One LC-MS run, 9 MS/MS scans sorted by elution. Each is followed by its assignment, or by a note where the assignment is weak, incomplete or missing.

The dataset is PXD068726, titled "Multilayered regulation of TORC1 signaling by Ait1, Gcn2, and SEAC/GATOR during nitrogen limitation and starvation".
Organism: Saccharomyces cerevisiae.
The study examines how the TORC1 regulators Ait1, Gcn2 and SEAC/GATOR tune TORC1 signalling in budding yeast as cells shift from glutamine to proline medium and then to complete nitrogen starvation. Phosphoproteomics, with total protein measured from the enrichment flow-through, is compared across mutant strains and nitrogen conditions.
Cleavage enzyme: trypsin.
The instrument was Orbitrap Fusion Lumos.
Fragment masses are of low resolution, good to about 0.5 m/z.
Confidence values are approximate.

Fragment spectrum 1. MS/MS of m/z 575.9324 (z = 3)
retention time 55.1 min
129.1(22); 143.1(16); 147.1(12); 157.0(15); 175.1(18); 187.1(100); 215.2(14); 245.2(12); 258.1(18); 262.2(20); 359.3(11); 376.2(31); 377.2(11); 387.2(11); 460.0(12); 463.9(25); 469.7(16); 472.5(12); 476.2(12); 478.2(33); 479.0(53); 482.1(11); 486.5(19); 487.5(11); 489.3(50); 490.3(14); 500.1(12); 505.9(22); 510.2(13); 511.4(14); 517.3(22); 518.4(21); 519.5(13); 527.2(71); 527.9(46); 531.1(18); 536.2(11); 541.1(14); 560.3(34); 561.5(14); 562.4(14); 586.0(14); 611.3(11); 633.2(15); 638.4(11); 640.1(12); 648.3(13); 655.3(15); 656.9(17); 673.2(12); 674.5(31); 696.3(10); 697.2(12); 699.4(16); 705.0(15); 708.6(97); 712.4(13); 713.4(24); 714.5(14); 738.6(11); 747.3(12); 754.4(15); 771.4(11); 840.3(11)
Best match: S(+79.97)DISRGNQNNALNSR
Confidence: 0.55
Close rivals: SDIS(+79.97)RGNQNNALNSR (0.45)
Localization is not certain.
Peak labels (top candidate): y_1 (175.1); y_2-NH3 or y_4²⁺ (245.2); y_2 (262.2); y_3 (376.2); y_3 M+1 (377.2); b_8²⁺ (469.7); b_9-H3PO4²⁺ (478.2); y_4 (489.3); y_4 M+1 (490.3); b_9²⁺ (527.2); y_5 (560.3); y_5 M+1 (561.5); y_6 (674.5); b_6 (696.3)

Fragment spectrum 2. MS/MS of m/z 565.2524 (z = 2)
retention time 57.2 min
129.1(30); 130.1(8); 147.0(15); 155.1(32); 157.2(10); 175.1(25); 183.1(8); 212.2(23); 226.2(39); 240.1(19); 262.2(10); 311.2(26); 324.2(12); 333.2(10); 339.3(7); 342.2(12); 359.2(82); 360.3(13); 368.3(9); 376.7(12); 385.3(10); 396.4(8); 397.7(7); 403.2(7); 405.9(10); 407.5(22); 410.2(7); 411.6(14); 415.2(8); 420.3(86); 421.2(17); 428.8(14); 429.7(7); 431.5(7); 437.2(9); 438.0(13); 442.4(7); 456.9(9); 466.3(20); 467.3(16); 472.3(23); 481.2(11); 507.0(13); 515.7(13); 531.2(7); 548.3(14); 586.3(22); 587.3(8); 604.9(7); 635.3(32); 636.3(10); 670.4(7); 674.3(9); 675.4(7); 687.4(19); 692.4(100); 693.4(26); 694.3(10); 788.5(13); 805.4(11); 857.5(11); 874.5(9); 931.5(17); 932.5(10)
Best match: SS(+79.97)STTNIPSR
Confidence: 0.45
Close rivals: S(+79.97)SSTTNIPSR (0.35); SSS(+79.97)TTNIPSR (0.15)
Localization is not certain.
Peak labels (top candidate): y_1-H2O or b_2-H3PO4 (157.2); y_1 (175.1); y_2 (262.2); b_3-H2O (324.2); y_3-NH3 or b_3 (342.2); y_3 (359.2); y_3 M+1 (360.3); a_4 (415.2); y_4 (472.3); y_5 (586.3); y_5 M+1 (587.3); y_6-NH3 (670.4); y_6 (687.4); y_7 (788.5); b_9-H3PO4 or y_8-H2O (857.5)

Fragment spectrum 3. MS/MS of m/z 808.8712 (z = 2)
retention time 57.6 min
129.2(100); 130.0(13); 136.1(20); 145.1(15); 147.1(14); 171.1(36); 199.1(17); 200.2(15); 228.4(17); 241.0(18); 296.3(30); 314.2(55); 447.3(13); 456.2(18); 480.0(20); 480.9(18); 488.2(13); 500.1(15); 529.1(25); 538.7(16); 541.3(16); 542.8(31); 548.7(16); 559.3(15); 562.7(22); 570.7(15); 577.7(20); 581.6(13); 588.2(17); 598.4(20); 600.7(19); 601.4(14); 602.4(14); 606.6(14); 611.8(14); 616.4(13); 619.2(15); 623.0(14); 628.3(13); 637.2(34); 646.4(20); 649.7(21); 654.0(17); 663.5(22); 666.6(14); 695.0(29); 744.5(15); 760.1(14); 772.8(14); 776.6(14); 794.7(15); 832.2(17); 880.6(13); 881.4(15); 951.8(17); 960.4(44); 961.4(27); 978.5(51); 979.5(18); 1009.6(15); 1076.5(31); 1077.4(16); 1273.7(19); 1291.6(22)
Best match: KVPTDPSS(+79.97)SQEYAK
Confidence: 0.35
Close rivals: KVPTDPSSS(+79.97)QEYAK (0.35); KVPTDPS(+79.97)SSQEYAK (0.30)
Localization is not certain.
Peak labels (top candidate): y_1-H2O (129.2); Imm-Y (136.1); y_1 (147.1); b_2 (228.4); b_5 (541.3); precursor-H3PO4²⁺ (760.1); y_8-H3PO4 or b_9-H3PO4 (881.4); y_9-H3PO4 (978.5); b_10-H3PO4 (1009.6); y_9 (1076.5); y_9 M+1 (1077.4); y_12-H3PO4 (1291.6)

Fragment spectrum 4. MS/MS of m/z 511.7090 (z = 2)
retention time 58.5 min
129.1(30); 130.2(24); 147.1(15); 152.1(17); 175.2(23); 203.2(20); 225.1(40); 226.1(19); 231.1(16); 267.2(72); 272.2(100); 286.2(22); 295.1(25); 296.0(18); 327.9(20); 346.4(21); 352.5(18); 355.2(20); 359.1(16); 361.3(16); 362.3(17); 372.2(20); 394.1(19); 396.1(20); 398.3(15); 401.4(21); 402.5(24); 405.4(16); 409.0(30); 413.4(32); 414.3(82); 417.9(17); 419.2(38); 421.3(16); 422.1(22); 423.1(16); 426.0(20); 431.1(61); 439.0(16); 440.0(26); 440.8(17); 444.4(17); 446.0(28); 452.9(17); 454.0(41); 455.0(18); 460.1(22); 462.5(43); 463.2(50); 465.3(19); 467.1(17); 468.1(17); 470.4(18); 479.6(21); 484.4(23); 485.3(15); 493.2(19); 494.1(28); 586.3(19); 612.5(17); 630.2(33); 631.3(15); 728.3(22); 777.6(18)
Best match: M(+15.99)FTS(+79.97)TSPR
Confidence: 0.55
Close rivals: M(+15.99)FT(+79.97)STSPR (0.30); M(+15.99)FTSTS(+79.97)PR (0.05); M(+15.99)FTST(+79.97)SPR (0.05)
Localization is not certain.
Peak labels (top candidate): y_1 (175.2); a_2 (267.2); y_2 (272.2); b_2 (295.1); y_3 (359.1); b_3 (396.1); y_4 (460.1); precursor-H3PO4²⁺ (462.5); b_4-H3PO4 (465.3); y_6 (728.3)

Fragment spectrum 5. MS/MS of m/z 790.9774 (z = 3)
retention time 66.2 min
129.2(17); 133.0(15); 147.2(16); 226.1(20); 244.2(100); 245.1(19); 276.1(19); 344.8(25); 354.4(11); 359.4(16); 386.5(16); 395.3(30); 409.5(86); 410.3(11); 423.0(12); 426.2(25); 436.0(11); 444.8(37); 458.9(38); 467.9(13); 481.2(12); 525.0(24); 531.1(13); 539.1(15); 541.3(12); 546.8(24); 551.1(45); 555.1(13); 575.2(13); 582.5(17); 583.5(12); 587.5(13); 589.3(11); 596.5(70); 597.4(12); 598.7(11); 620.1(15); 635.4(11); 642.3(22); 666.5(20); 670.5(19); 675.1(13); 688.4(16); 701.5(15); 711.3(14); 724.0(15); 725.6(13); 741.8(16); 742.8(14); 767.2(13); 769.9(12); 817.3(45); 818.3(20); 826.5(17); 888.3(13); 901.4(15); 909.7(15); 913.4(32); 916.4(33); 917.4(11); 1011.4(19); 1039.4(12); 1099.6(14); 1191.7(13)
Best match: VGQHEHEVC(+57.02)DASDS(+79.97)TDS(+79.97)IPK
Confidence: 0.55
Close rivals: VGQHEHEVC(+57.02)DAS(+79.97)DSTDS(+79.97)IPK (0.35)
Localization is not certain.
Peak labels (top candidate): a_2 or y_1-H2O (129.2); y_1 (147.2); y_2-H2O (226.1); y_2 (244.2); b_5²⁺ (276.1); b_6²⁺ (344.8); b_7²⁺ (409.5); y_4-H3PO4 (426.2); b_8²⁺ (458.9); y_5-H3PO4 (541.3); b_5 (551.1); y_9²⁺ (555.1); b_10²⁺ (596.5); y_6-H3PO4 (642.3); b_12²⁺ (675.1); b_6 (688.4); b_14-H3PO4²⁺ (767.2); b_7 (817.3); b_7 M+1 (818.3); b_8 (916.4); b_8 M+1 (917.4); y_9-H3PO4 (1011.4)

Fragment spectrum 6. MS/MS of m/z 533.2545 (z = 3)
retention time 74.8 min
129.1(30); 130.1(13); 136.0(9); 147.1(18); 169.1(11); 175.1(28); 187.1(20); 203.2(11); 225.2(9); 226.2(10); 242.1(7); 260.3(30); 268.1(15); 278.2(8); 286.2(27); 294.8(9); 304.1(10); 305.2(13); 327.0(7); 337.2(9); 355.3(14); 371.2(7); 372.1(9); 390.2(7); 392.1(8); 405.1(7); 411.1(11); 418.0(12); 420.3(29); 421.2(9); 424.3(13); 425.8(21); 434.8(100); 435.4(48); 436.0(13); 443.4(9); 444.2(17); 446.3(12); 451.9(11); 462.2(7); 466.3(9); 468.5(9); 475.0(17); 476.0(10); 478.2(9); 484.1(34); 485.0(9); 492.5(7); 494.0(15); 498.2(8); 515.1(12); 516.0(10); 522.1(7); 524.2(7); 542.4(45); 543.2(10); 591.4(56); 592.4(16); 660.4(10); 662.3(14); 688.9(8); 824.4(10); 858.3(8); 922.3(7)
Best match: DSTIPKES(+79.97)PSTDLK
Confidence: 0.90
Close rivals: DSTIPKESPS(+79.97)TDLK (0.05)
Localization is not certain.
PTMs: phosphorylation on S8; Precursor error: +8.3 ppm; Explained intensity: 27%; Bonds covered: 7 of 13; Order not shown by the fragments: D1-S2, K6-S8, P9-D12
Peak labels (top candidate): y_1-H2O (129.1); y_1 (147.1); a_2 (175.1); b_2 (203.2); y_2-H2O (242.1); y_2 (260.3); b_3-H2O (286.2); b_3 (304.1); y_7-H2O²⁺ (405.1); y_9-H3PO4²⁺ (494.0); y_9²⁺ (543.2); y_10²⁺ (591.4); y_6 (660.4); y_8-H3PO4 (858.3)

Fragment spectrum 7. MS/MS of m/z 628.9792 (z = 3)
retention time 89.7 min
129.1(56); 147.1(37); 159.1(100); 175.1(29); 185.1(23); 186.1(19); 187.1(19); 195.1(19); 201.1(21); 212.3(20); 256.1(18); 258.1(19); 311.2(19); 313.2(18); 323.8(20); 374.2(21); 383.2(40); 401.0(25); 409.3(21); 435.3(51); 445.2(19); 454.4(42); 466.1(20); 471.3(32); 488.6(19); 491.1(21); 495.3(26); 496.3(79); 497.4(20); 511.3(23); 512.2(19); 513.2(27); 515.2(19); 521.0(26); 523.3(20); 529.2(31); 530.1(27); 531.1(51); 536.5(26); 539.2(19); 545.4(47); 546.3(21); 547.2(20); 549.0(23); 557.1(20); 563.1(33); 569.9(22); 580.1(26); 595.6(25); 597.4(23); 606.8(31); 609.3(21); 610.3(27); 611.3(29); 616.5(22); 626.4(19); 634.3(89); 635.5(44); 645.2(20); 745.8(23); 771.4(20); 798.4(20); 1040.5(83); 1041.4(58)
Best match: RLLITGS(+79.97)SDDLAQGSSGK
Confidence: 0.55
Close rivals: RLLITGSS(+79.97)DDLAQGSSGK (0.40)
Localization is not certain.
Peak labels (top candidate): a_1 or y_1-H2O (129.1); y_1 (147.1); y_8²⁺ (374.2); b_3 (383.2); y_5 (435.3); b_4 (496.3); b_4 M+1 (497.4); b_10-H3PO4²⁺ (521.0); y_6 (563.1); b_10²⁺ (569.9); b_5 (597.4); y_12²⁺ (616.5); b_11²⁺ or a_6 (626.4); y_7 (634.3); y_7 M+1 (635.5); y_13²⁺ (645.2); b_10-H3PO4 (1040.5); b_10-H3PO4 M+1 (1041.4)

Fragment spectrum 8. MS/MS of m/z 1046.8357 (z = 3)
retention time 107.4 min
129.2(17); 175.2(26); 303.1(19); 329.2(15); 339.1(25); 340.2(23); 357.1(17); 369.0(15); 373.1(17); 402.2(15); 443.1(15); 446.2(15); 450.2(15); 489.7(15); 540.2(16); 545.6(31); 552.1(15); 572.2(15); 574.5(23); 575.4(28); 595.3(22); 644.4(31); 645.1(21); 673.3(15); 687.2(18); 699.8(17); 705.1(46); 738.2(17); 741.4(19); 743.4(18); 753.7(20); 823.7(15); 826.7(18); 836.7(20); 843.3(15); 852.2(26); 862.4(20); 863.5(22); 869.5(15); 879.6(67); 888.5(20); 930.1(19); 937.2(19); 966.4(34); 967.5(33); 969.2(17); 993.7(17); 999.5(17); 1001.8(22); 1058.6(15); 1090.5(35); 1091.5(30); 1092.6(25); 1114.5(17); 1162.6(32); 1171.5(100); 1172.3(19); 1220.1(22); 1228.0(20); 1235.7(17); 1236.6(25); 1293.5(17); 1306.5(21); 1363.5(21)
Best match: GLQNSSLPELEDGYAGGYQSLRPS(+79.97)HNLR
Confidence: 0.85
Close rivals: something unlisted (0.15)
PTMs: phosphorylation on S24; Precursor error: +9.1 ppm; Explained intensity: 27%; Bonds covered: 7 of 27; Order not shown by the fragments: G1-N4, S5-L7, E9-Y18, Q19-L21, R22-H25, N26-L27
Peak labels: y_1 (175.2); y_3 (402.2); y_10²⁺ (644.4); b_14-H2O²⁺ (743.4); y_16-H3PO4²⁺ (879.6); y_17-H3PO4²⁺ (937.2); b_21²⁺ (1090.5); y_20-H2O²⁺ (1162.6); y_20²⁺ (1171.5); y_21²⁺ (1220.1); y_24²⁺ (1363.5)

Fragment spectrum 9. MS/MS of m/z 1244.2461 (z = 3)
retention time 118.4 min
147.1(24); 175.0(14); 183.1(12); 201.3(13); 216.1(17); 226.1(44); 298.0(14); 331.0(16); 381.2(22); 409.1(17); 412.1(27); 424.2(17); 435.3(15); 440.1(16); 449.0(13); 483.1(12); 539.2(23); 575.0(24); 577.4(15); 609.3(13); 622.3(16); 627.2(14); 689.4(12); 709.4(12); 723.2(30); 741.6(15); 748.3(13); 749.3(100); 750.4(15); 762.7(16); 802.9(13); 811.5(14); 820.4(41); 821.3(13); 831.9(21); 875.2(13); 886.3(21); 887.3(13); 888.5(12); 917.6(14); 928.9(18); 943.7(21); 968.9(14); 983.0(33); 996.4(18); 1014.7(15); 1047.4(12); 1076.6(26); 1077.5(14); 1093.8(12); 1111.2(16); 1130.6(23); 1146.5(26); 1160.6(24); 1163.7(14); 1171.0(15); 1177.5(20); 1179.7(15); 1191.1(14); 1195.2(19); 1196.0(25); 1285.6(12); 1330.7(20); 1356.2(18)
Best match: LSEAANGSRPFAENLES(+79.97)DINQTETGQAAPIDNYK
Confidence: 0.40
Close rivals: LSEAANGSRPFAENLESDINQT(+79.97)ETGQAAPIDNYK (0.35); LSEAANGSRPFAENLESDINQTET(+79.97)GQAAPIDNYK (0.05); something unlisted (0.20)
Localization is not certain.
Peak labels (top candidate): y_1 (147.1); b_2-H2O (183.1); y_3 (424.2); y_4 (539.2); b_14²⁺ (723.2); y_6 (749.3); y_6 M+1 (750.4); y_7 (820.4); y_7 M+1 (821.3); b_9 (886.3); b_9 M+1 (887.3); y_10 (1076.6); y_10 M+1 (1077.5); b_11 (1130.6); y_11-NH3 (1160.6); y_11 (1177.5); b_13 (1330.7)